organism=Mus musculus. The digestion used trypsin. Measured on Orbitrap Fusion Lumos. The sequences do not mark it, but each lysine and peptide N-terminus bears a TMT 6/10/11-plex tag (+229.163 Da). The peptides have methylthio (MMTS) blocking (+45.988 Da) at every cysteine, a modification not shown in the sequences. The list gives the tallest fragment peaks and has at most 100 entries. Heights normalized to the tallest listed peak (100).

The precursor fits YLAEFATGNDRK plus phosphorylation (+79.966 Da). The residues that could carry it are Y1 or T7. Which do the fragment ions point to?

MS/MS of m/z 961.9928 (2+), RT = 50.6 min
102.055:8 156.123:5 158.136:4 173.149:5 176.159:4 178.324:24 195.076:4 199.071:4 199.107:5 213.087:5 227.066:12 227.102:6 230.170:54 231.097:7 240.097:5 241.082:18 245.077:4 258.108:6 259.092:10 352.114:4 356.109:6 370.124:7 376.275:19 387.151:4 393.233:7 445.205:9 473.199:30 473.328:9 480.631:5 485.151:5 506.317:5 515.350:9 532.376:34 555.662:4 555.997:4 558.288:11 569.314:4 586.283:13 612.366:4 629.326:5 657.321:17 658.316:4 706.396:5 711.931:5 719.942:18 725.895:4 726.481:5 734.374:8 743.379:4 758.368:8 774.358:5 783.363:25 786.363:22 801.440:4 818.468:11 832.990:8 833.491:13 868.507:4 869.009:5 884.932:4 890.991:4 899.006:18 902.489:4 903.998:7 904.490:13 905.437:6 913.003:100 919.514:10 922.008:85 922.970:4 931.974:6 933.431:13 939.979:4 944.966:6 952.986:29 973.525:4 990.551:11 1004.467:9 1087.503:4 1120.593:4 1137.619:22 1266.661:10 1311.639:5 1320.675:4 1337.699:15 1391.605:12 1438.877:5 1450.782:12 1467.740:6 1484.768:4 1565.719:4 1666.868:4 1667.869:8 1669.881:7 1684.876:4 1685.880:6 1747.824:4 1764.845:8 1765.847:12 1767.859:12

site: Y1 | peptide: Y[+79.9663]LAEFATGNDRK. On the basis of b_1 at 473.199, b_4 at 786.363 and y_8 at 1137.619, the site that fits is Y1, not T7.

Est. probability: 0.99
Matched peaks: y_1 = 376.275, y_2 = 532.376, y_5 = 818.468, y_6 = 919.514, y_7 = 990.551, y_8 = 1137.619, y_8++ = 569.314, y_9 = 1266.661, y_10 = 1337.699, y_11 = 1450.782, y_11++ = 725.895, b_1 = 473.199, b_2 = 586.283, b_3 = 657.321, b_4 = 786.363, b_5 = 933.431, b_6 = 1004.467, b_10 = 1391.605, b_11++ = 774.358, y_2-NH3 = 515.350, y_5-NH3 = 801.440, y_6-NH3 = 902.489, y_7-NH3 = 973.525, y_8-NH3 = 1120.593, y_10-NH3 = 1320.675, b_7-H2O = 1087.503, a_1 = 445.205, a_2 = 558.288, a_3 = 629.326, a_4 = 758.368, a_5 = 905.437, precursor-H3PO4++ = 913.003, precursor-H2O++ = 952.986, Imm-E = 102.055, intact tag = 230.170